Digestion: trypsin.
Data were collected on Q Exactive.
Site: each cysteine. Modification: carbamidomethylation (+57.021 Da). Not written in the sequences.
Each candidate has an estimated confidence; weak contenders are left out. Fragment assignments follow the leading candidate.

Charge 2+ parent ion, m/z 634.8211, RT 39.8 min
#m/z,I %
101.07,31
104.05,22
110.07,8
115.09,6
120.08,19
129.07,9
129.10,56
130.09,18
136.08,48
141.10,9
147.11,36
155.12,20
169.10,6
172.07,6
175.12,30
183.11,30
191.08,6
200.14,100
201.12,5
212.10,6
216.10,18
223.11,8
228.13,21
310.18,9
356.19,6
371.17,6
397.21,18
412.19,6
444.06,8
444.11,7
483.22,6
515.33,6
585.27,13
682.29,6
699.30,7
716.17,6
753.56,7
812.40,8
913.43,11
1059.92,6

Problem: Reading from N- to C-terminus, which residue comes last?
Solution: Lysine, K.

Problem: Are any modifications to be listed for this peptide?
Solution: The answer is no.

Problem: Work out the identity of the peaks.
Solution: 147.11: y1+ +K; 310.18: y2+ +Y; 397.21: y3+ +S; 585.27: y5+ +GM; 699.30: y6+ +N; 812.40: y7+ +L; 913.43: y8+ +T; 228.13: b2+ +NL; 356.19: b3+ +Q; 129.10: y1-H2O+; 130.09: y1-NH3+; 682.29: y6-NH3+; 200.14: a2+; 172.07: internal NG; 101.07: Q immonium; 104.05: M immonium; 136.08: Y immonium

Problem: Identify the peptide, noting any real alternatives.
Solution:
1) NLQTLNGMSYK (99%)

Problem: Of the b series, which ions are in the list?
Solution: b2 and b3.

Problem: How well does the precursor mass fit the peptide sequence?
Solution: Theory gives m/z 634.8188; the error is then +3.6 ppm.

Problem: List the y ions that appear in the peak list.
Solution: y1, y2, y3, y5, y6, y7 and y8.